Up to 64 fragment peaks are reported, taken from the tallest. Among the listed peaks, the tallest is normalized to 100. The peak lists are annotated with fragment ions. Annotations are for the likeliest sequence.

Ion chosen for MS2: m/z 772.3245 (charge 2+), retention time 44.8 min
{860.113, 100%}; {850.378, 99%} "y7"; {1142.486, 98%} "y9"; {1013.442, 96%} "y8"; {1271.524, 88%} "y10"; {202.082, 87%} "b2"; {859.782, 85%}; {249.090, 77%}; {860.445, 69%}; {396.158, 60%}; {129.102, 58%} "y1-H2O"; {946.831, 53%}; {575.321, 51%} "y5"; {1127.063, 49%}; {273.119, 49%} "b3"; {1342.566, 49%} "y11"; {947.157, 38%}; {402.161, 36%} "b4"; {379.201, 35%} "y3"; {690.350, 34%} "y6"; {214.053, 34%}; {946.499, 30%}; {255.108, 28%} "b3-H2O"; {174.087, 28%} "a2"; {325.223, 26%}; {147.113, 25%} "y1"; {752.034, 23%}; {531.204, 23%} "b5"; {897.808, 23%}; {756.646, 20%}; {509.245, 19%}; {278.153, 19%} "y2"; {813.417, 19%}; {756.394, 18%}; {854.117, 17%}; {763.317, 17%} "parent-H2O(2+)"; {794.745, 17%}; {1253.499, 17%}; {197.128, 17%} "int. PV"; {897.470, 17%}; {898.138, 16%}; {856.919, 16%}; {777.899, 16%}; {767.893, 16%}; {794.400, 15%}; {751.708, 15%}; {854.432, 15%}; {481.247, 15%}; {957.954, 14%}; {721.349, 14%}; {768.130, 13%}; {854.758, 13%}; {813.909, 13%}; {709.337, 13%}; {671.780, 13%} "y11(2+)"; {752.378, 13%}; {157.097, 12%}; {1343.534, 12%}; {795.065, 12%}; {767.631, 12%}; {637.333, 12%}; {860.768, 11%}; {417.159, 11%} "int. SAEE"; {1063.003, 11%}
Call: NSAEEYC[Carbamidomethyl]DPVTMK (99%)
PTMs: carbamidomethylation on C7
Chemical formula: C63H98N16O25S2
Cleavages seen: 10 of 12
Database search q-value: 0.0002
From protein: Peptidyl-prolyl cis-trans isomerase cyp8 (cyp8, Q09928)
Position in protein: 103-115
Precursor neutral mass: 1542.634 Da
Residues the ladder does not order: N1-S2, P9-V10

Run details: Species sampled: Schizosaccharomyces pombe. Experimental condition: strain: h- cwf28-TAP::KanMX4; genotype: Cwf28 C-terminally TAP-tagged; material: tandem affinity purification eluate from cells; treatment: bait: Cwf28-TAP; medium: YE + 5S, 32 °C; extract: tandem affinity purification, tryptic digest. The protease here was trypsin. Spectra were acquired by HCD fragmentation; the instrument was LTQ Orbitrap Elite.